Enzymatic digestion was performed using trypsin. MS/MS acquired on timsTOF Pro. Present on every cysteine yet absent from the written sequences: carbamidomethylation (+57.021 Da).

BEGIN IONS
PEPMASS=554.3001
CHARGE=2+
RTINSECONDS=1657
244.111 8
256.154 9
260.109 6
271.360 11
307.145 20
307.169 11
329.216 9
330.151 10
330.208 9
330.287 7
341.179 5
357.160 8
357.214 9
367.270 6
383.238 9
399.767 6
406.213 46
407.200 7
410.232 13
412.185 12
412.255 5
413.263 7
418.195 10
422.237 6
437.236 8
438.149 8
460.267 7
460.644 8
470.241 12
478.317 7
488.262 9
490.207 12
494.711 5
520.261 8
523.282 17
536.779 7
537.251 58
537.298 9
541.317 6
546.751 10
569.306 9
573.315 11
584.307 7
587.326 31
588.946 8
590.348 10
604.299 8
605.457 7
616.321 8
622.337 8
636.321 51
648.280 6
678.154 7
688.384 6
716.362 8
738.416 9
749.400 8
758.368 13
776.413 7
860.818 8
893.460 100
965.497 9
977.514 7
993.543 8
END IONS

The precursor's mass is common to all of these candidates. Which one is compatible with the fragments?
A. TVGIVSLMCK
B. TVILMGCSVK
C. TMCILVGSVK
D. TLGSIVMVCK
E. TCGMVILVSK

Option D. Matches (b and y ions) = 1 for A, 0 for B, 0 for C, 6 for D and 0 for E.

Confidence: 99%
Annotated peaks: 307.145 y2 +CK, 406.213 y3 +V, 537.251 y4 +M, 636.321 y5 +V, 749.400 y6 +I, 893.460 y8 +GS, 341.179 b4-H2O, 357.214 int. GSIV